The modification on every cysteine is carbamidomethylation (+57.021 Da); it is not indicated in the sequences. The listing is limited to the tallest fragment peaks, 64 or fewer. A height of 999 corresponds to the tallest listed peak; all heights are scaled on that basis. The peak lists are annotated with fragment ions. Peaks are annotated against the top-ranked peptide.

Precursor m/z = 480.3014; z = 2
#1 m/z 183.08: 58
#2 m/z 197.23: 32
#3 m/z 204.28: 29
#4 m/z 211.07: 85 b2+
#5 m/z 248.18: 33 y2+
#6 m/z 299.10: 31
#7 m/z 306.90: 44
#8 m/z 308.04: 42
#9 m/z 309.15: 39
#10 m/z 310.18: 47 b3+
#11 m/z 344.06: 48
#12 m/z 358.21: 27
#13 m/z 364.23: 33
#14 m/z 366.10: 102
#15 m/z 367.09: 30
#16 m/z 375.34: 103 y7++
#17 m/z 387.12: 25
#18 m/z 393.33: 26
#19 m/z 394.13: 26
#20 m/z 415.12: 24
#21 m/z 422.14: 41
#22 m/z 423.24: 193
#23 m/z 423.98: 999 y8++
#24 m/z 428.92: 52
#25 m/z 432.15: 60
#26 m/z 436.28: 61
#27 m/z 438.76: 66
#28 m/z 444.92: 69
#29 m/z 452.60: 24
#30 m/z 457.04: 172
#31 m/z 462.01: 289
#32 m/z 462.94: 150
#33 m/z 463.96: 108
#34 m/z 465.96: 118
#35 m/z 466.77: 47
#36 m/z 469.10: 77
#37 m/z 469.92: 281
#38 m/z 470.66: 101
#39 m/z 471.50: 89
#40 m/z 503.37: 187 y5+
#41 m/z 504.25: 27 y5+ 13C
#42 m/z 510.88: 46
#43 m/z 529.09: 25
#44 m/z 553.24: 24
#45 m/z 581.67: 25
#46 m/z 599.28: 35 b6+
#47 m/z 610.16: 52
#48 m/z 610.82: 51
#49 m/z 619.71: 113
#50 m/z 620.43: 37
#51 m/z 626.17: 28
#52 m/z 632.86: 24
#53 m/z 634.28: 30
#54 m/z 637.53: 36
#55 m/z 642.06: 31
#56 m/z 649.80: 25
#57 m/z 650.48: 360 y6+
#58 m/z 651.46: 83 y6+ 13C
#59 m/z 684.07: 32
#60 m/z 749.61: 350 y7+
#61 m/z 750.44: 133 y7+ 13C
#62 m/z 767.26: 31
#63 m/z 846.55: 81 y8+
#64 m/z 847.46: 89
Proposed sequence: LPVFAALTK
Assignment confidence: 99%
Modifications: none
Mass error: +3.2 ppm
Protein's organism: Trypanosoma brucei
Neutral mass: 958.588 Da
Residues the ladder does not order: T8-K9

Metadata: Sample: Trypanosoma brucei. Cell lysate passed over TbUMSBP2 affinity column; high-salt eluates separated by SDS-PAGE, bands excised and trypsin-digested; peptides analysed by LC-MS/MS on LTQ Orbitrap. Cleaved with trypsin. Which instrument and fragmentation? LTQ Orbitrap and CID. Fragments were measured at unit resolution, so match them within 0.5 m/z.